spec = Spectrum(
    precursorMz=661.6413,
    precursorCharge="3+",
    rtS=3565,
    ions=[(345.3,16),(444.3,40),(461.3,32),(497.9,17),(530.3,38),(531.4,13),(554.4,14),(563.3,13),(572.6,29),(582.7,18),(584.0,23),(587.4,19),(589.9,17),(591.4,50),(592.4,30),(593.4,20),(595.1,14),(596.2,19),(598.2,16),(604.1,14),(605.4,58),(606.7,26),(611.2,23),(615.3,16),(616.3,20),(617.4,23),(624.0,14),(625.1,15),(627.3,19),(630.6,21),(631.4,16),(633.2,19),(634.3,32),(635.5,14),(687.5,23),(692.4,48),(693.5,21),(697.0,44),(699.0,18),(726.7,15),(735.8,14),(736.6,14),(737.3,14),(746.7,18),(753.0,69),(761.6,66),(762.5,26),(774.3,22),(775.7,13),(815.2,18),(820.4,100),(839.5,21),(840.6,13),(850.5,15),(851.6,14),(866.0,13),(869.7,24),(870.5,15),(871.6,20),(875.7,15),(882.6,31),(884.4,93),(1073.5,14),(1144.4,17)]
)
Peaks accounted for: y3 (345.3); y4 (444.3); y5 (591.4); y6 (692.4); y7 (839.5); y11 2+ (605.4); b5 (461.3); b8 (774.3); b9 (871.6); b11 (1073.5); b12 (1144.4); b14 2+ (697.0); b17 2+ (869.7); b15-H2O 2+ or y14 2+ (761.6); y6 iso1 (693.5); y7 iso1 (840.6)
Leading candidate: NSSGDPESPSDAFTFVVAR (0.99)
Modifications: none
Chemical formula: C85H127N23O32
Calculated mass: 1981.9017 Da
Error: +0.2 ppm
Protein match: Cytoskeleton-associated protein CAP5.5 (TCDM_05540, V5DES7)
Position in protein: 597-615
Observed mass: 1981.902 Da
Order not fixed by the main ion series: N1-D5, P6-S8, S10-D11, A18-R19

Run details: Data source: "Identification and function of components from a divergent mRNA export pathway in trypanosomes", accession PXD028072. Species of origin: Trypanosoma cruzi Dm28c. Sample conditions: strain: Dm28c; genotype: wild type. Cleaved with trypsin. Acquisition instrument: LTQ Orbitrap XL ETD. Fragment m/z values are accurate only to about 0.5.